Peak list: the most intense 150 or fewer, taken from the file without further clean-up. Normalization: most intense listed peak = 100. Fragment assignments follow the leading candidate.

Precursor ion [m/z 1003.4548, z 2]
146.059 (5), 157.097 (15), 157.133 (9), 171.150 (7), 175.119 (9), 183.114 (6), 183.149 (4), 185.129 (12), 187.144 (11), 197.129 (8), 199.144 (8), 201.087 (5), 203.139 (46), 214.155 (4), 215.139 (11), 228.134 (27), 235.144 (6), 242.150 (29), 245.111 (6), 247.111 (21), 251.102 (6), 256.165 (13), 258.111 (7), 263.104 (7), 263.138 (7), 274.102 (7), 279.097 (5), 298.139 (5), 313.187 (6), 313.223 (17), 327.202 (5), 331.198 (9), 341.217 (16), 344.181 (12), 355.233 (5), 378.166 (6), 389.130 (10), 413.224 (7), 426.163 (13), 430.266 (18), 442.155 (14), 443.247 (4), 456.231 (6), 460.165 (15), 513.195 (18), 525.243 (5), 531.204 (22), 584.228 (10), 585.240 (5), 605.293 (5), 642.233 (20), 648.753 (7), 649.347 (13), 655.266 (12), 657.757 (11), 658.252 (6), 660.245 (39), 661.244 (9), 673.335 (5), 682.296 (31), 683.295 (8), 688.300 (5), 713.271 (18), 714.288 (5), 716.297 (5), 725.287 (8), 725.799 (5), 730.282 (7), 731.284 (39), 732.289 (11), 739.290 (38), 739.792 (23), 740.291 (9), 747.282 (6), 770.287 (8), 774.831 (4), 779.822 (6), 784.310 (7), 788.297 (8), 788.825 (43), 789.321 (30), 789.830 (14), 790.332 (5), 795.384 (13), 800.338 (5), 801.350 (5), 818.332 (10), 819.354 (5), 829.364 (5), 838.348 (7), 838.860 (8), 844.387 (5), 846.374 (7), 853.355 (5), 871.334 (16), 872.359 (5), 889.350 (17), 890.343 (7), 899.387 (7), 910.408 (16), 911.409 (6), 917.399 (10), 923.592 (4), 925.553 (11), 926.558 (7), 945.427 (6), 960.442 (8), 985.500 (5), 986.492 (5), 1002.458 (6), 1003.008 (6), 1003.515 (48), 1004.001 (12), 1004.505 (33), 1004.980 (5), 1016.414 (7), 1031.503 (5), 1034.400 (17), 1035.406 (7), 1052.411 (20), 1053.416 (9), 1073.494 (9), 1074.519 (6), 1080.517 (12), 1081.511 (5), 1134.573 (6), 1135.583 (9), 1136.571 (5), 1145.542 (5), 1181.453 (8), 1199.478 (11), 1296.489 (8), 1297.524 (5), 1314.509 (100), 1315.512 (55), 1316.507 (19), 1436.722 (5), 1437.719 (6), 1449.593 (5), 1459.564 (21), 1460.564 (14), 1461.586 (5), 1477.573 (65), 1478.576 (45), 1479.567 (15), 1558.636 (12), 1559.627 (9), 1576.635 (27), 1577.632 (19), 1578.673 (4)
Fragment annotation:
ion	m/z
y2	203.139
y4	331.198
y5	430.266
b3	274.102
b4	389.130
b5	460.165
b6	531.204
b7	660.245
b8	731.284
b9	788.297
b10	889.350
b11	1052.411
b12	1199.478
b13	1314.509
b14	1477.573
b15	1576.635
y2-H2O	185.129
y3-H2O	256.165
y4-H2O	313.187
b5-H2O	442.155
b6-H2O	513.195
b7-H2O	642.233
b8-H2O	713.271
b9-H2O	770.287
b10-H2O	871.334
b11-H2O	1034.400
b13-H2O	1296.489
b14-H2O	1459.564
b15-H2O	1558.636
int. VG	157.097
int. VV-CO	171.150
int. VV	199.144
int. AE	201.087
int. VGA	228.134
int. YV-CO	235.144
int. GAL	242.150
int. DY-CO	251.102
int. FD	263.104
int. YV	263.138
int. DY	279.097
int. VVGA	327.202
int. VGAL	341.217
int. DYV	378.166
int. YFD	426.163
b7 isotope	661.244
b8 isotope	732.289
b11-H2O isotope	1035.406
b11 isotope	1053.416
b13 isotope	1315.512
b13 2nd isotope	1316.507
b14-H2O isotope	1460.564
b14 isotope	1478.576
b14 2nd isotope	1479.567
b15-H2O isotope	1559.627
b15 isotope	1577.632
Possible sequences:
1) TGDDAAEAGTYFDYVVGALA (confidence 99%)
Modifications: none | Elemental formula: C89H128N20O33 | Calculated mass: 2004.8953 Da | Error: -0.1 ppm | Cleavages seen: 15 of 19 | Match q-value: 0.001 | Cleavage: one end was not made by the enzyme

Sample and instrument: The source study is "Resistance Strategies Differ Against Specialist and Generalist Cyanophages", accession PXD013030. The sample: organism: Synechococcus; treatment: cyanophage infection. Proteins were proteolysed with trypsin. The instrument was Q Exactive, and the fragmentation method was HCD.